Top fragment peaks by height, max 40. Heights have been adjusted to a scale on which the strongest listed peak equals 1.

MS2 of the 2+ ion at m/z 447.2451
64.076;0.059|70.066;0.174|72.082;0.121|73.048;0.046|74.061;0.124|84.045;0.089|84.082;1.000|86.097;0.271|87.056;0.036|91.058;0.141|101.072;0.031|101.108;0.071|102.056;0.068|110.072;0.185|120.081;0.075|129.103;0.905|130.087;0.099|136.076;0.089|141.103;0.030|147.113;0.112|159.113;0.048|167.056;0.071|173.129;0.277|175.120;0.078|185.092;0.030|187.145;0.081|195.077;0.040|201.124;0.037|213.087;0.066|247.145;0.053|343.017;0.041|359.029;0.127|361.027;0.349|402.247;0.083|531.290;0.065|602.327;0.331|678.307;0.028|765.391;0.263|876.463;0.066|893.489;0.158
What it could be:
1) KYAEAVGR (0.99)
Modified residues: none | Calculated monoisotopic mass: 892.4767 Da | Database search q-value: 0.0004 | Protein: Phosphoglycerate kinase 1 (Pgk1, P09411) | Taxon: Mus musculus | Measured neutral mass: 892.476 Da
Assigned peaks: 175.120 is y1, 402.247 is y4, 531.290 is y5, 602.327 is y6, 765.391 is y7, 101.108 is a1, 893.489 is p, 72.082 is Imm-V, 84.045 is Imm-E-H2O, 84.082 is Imm-K-NH3, 102.056 is Imm-E, 136.076 is Imm-Y

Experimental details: The sample was sourced from Mus musculus. The study asks how deficiency of insulin-degrading enzyme (IDE) affects protein homeostasis and the unfolded protein response in pancreatic beta cells. Islets from three IDE knockout and three wild-type non-obese diabetic (NOD) mice were compared by label-free proteomics, each sample injected three times. Sample conditions: strain: NOD; material: pancreatic islets. Digestion: trypsin. Analysis was carried out on timsTOF. The peak lists were processed by MaxQuant, which moves fragments of known charge to their 1+ m/z.